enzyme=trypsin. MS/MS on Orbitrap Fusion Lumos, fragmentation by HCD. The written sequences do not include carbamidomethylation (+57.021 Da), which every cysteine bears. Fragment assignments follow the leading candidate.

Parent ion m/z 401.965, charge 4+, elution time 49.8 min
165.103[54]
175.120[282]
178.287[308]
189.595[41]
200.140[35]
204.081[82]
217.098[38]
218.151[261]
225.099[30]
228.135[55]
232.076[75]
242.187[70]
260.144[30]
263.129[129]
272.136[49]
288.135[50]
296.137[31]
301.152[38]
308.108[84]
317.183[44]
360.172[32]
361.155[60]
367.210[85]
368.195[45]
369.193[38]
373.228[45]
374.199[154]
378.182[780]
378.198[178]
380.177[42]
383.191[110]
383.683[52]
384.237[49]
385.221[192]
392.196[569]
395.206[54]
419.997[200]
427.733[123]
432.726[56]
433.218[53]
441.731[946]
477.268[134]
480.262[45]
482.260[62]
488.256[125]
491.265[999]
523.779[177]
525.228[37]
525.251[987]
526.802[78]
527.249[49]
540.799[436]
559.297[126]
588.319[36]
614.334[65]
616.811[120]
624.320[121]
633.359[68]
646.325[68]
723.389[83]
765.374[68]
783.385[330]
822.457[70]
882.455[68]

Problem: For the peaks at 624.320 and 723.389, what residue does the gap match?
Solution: It works out to 99.069, which fits valine (V) (residue mass 99.068).

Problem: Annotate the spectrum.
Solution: {"y2 +AK": 218.151, "y3 +C": 378.182, "y3^2+": 189.595, "y4 +F": 525.251, "y4^2+": 263.129, "y5 +V": 624.320, "y6 +V": 723.389, "y7 +V": 822.457, "y8^2+ +H": 480.262, "y9^2+ +S": 523.779, "y11^2+ +DA": 616.811, "b2 +KM": 260.144, "b3 +L": 373.228, "b4 +D": 488.256, "b5 +A": 559.297, "b6 +S": 646.325, "b7 +H": 783.385, "b7^2+": 392.196, "b8 +V": 882.455, "b8^2+": 441.731, "b9^2+ +V": 491.265, "b10^2+ +V": 540.799, "b11^2+ +F": 614.334, "y2-H2O": 200.140, "y3-H2O": 360.172, "y3-NH3": 361.155, "b7-H2O": 765.374, "b7-H2O^2+": 383.191, "b7-NH3^2+": 383.683, "b8-H2O^2+": 432.726, "b8-NH3^2+": 433.218, "b9-H2O^2+": 482.260, "CA-CO internal": 204.081, "SH internal": 225.099, "CA internal": 232.076, "ASH internal": 296.137, "FC internal": 308.108, "ASHV internal": 395.206}

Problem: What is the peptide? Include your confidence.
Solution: KMLDASHVVVFCAK
Chance of being right: 99%

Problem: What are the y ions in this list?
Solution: y2, y3, y4, y5, y6, y7, y8, y9 and y11.

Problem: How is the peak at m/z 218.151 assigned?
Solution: Ion: y2. m/z: 218.151. Corresponds to the last 2 residues (AK), charge 1+.

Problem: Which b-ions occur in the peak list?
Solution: b2, b3, b4, b5, b6, b7, b8, b9, b10 and b11.

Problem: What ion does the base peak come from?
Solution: The annotation at m/z 491.265 is b9^2+, which stands for the first 9 residues (KMLDASHVV), charge 2+.